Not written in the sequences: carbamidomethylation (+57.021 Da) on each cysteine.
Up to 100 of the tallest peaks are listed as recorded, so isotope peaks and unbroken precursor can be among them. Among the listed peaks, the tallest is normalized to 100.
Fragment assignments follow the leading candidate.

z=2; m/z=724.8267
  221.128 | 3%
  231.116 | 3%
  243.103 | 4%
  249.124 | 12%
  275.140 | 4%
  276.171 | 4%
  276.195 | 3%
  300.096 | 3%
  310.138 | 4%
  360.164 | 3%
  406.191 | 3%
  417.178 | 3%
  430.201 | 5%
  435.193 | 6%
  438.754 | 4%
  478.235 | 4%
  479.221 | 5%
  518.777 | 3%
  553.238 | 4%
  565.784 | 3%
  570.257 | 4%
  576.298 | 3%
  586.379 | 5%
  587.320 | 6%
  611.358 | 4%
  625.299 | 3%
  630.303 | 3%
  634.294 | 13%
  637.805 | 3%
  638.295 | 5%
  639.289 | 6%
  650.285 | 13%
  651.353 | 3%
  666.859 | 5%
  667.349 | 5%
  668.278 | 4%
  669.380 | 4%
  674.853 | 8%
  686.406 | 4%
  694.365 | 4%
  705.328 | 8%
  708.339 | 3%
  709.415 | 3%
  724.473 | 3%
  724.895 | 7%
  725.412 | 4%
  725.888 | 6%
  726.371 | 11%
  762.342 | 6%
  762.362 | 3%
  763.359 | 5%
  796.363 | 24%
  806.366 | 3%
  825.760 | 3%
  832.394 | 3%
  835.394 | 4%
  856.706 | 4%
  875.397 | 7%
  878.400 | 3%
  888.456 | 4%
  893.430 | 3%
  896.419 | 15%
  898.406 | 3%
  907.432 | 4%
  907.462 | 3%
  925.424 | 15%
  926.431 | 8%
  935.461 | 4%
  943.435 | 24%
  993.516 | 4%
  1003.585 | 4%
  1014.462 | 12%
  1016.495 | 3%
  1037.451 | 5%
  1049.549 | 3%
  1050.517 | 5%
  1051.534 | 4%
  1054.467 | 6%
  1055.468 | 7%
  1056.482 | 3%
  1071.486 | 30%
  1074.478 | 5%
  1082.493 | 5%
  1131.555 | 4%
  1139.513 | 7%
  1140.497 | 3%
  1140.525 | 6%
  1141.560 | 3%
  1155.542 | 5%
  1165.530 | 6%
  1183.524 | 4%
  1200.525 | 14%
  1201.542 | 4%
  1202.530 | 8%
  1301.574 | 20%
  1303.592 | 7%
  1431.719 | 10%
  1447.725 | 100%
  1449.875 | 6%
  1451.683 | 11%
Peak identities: 310.14 y(2) +YQ | 553.24 y(4) +WG | 668.28 y(5) +D | 796.36 y(6) +K | 943.44 y(7) +F | 1014.46 y(8) +A | 1071.49 y(9) +G | 1200.53 y(10) +E | 1301.57 y(11) +T | 249.12 b(2) +FT | 435.19 b(4) +EG | 896.42 b(8) | 1082.49 b(9) +W | 1139.51 b(10) +G | 570.26 b(10)++ | 925.42 y(7)-H2O | 1054.47 y(9)-NH3 | 1183.52 y(10)-NH3 | 231.12 b(2)-H2O | 417.18 b(4)-H2O | 878.40 b(8)-H2O | 221.13 a(2) | 926.43 y(7)-H2O iso1 | 1055.47 y(9)-NH3 iso1 | 1140.53 b(10) iso1
Best hit: FTEGAFKDWGYQ (almost certain, 99%)
Theoretical neutral mass: 1447.6408 Da
Error: -1.4 ppm
Intensity explained: 35%
Backbone bonds with an ion: 10 of 11
Protein: Isocitrate dehydrogenase [NADP] (icd, P08200)
Position in protein: 236-247
Taxon: Escherichia coli
Measured neutral mass: 1447.639 Da
Specificity: one end was not made by the enzyme

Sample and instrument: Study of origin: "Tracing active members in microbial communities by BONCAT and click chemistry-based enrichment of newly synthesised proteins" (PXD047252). The study covers Saccharomyces cerevisiae and Escherichia coli str. K-12 substr. W3110. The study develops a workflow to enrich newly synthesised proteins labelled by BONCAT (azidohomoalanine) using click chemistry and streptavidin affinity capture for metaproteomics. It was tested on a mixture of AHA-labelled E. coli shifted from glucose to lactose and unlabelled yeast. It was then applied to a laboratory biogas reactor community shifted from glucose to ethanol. Ball-mill lysis, acetone or methanol/chloroform protein extraction, click-chemistry biotin tagging, enrichment on amino acid-blocked streptavidin beads with DTT elution, FASP tryptic digestion; nanoLC timsTOF Pro in PASEF mode. Sample details: extract: newly synthesised protein eluate (amino acid-blocked streptavidin beads). Digestion was done with trypsin. Data acquired on Bruker Daltonics timsTOF series.